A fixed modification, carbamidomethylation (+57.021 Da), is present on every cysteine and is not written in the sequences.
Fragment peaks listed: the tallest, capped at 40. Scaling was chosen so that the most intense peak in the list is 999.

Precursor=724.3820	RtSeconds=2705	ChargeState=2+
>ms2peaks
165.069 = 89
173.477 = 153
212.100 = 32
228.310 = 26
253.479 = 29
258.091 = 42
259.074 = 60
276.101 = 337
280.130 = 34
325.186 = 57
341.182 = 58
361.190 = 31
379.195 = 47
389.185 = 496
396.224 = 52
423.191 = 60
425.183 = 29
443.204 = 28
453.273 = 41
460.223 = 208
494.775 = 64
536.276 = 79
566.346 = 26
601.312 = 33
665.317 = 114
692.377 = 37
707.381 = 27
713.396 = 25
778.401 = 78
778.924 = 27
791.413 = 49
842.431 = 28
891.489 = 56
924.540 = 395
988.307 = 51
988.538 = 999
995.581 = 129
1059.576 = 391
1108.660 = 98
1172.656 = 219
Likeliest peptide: M[Oxidation]QLAPLIEIM[Oxidation]EK (very strong)
Modifications: oxidation on M1 and oxidation on M10
Share of listed intensity explained: 84%
Backbone bonds with an ion: 8 of 11
Organism: Schizosaccharomyces japonicus
Order not shown by the fragments: M1-Q2, M10-K12
Identified fragments:
258.091: b2-H2O
259.074: b2-NH3
276.101: b2
325.186: b3-CH4SO
361.190: a3
389.185: b3
396.224: b4-CH4SO
423.191: y3
453.273: internal-PLIE
460.223: b4
494.775: y8²⁺
536.276: y4
665.317: y5
692.377: parent-CH4SO²⁺
778.401: y6
891.489: y7
924.540: y8-CH4SO
988.538: y8
995.581: y9-CH4SO
1059.576: y9
1108.660: y10-CH4SO
1172.656: y10

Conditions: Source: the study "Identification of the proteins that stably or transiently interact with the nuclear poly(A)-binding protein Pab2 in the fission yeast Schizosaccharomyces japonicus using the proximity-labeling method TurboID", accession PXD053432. The sample derives from Schizosaccharomyces japonicus. Sample details: material: vegetative cells; genotype: parental strain (untagged); treatment: no bait (parental control); extract: streptavidin enrichment of biotinylated proteins. For digestion, trypsin was used. Which instrument and fragmentation? Orbitrap Fusion and HCD.